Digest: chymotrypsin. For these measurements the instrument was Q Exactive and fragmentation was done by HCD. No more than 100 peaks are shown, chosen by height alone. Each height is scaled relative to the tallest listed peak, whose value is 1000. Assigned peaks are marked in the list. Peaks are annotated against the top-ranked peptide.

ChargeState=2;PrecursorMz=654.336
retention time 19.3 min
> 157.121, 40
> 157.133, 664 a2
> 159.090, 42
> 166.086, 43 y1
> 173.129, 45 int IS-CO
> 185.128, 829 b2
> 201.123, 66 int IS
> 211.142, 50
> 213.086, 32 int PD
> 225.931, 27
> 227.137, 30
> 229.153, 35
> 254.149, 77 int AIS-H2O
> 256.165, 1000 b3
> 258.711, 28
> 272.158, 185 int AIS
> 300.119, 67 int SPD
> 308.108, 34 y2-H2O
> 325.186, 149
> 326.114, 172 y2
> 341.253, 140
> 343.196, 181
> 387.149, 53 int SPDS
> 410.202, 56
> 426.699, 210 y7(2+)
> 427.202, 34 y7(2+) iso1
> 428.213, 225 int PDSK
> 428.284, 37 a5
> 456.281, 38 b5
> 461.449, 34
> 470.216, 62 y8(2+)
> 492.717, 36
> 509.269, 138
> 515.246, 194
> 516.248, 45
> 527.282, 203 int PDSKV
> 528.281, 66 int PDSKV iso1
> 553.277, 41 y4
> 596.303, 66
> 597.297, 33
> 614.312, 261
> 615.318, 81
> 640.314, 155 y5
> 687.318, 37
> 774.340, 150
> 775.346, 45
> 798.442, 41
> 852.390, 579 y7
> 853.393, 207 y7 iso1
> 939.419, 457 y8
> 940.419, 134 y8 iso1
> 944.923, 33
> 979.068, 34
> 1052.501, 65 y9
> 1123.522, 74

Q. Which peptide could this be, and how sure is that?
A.
1. ALAISPDSKVC[Carbamidomethyl]F, probability 99%

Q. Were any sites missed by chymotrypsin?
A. 1, on the C-terminal side of L2.